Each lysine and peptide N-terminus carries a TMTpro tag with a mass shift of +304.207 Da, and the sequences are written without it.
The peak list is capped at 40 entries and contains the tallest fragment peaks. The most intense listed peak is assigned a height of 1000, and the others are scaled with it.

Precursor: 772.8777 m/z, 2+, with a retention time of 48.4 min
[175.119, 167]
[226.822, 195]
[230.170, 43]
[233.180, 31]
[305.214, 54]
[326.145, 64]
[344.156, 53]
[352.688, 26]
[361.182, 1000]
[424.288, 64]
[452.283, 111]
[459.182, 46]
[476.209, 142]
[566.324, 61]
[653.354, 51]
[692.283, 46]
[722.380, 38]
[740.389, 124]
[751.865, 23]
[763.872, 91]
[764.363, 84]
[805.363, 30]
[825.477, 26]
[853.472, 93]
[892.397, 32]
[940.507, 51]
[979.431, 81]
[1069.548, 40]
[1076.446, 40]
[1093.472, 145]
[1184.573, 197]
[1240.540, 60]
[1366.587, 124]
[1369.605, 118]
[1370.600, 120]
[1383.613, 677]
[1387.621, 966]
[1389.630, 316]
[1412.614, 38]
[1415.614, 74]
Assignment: FNSSLSEDGQ(deam)R
ID confidence: high, 95%
Error: -2.0 ppm; Bonds covered: 9 of 10; Precursor neutral mass: 1543.741 Da; Order not fixed by the main ion series: G9-Q10
Ions assigned:
mz,ion
175.119,y1
361.182,y3
476.209,y4
692.283,y6
805.363,y7
892.397,y8
979.431,y9
1093.472,y10
452.283,b1
566.324,b2
653.354,b3
740.389,b4
853.472,b5
940.507,b6
1069.548,b7
1184.573,b8
344.156,y3-NH3
459.182,y4-NH3
1076.446,y10-NH3
722.380,b4-H2O
424.288,a1
825.477,a5
763.872,precursor-H2O++
764.363,precursor-NH3++
305.214,tag ion

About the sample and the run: Digestion protease: trypsin. Mass spectrometer used: Orbitrap Fusion Lumos.